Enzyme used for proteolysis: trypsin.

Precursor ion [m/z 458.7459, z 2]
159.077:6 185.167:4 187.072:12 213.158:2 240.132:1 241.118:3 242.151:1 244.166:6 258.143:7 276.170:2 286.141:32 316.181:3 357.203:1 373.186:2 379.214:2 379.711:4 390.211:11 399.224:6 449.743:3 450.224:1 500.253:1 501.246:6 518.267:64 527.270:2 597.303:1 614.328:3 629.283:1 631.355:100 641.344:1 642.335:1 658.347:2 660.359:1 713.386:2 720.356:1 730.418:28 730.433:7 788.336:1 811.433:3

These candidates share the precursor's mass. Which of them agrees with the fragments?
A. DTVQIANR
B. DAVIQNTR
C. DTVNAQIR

B: DAVIQNTR. Totals of matched b and y ions: 0 for A, 9 for B and 1 for C.

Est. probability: 99%
Annotated peaks: a2 159.077; b2 187.072; int(IQ) 242.151; a3 258.143; y2 276.170; b3 286.141; y5(2+) 316.181; y6-NH3(2+) 357.203; y3-NH3 373.186; y3 390.211; b4 399.224; p-H2O(2+) 449.743; y4-NH3 501.246; y4 518.267; y5-NH3 614.328; y5 631.355; y6 730.418